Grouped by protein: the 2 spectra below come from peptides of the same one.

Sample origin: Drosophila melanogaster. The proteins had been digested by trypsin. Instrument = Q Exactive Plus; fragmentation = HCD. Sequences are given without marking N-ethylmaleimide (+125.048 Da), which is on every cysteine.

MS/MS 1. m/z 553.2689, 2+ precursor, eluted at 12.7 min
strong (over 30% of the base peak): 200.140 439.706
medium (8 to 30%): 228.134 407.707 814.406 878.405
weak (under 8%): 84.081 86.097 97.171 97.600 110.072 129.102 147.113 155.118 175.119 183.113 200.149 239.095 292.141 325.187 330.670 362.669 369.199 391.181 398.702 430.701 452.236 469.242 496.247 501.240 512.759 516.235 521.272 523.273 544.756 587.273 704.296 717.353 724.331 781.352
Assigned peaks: 175.12 -> y1 | 369.20 -> y3 | 516.24 -> y4 | 587.27 -> y5 | 724.33 -> y6 | 362.67 -> y6^2 | 781.35 -> y7 | 391.18 -> y7^2 | 878.41 -> y8 | 439.71 -> y8^2 | 496.25 -> y9^2 | 228.13 -> b2 | 325.19 -> b3 | 452.24 -> y4-64 | 523.27 -> y5-64 | 330.67 -> y6-64^2 | 717.35 -> y7-64 | 814.41 -> y8-64 | 407.71 -> y8-64^2 | 200.14 -> a2 | 521.27 -> parent-64^2 | 544.76 -> parent-17^2 | 292.14 -> internal-PGH | 86.10 -> Imm-L/I | 110.07 -> Imm-H
Proposed sequence: NLPGHAM[+15.9949]GHR, 0.99

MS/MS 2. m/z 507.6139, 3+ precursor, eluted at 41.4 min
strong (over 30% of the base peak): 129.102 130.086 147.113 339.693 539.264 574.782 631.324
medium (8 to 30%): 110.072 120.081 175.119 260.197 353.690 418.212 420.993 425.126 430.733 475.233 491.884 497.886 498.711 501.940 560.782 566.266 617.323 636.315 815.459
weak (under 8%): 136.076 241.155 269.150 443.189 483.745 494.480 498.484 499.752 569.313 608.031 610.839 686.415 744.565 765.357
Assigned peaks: 147.11 -> y1 | 260.20 -> y2 | 686.42 -> y6 | 815.46 -> y7 | 569.31 -> b5 | 353.69 -> b6^2 | 418.21 -> b7^2 | 475.23 -> b8^2 | 539.26 -> b9^2 | 574.78 -> b10^2 | 631.32 -> b11^2 | 129.10 -> y1-18 | 130.09 -> y1-17 | 566.27 -> b10-17^2 | 501.94 -> parent-17^3 | 443.19 -> internal-ENQA | 110.07 -> Imm-H
Proposed sequence: GLRNQHENQAILK, 0.99

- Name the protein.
  Large ribosomal subunit protein eL33 (RpL35A, Q9VNB9).

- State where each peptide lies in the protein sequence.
  GLRNQHENQAILK (62-74), NLPGHAMGHR (138-147).

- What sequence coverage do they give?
  23 out of 157 residues (15%).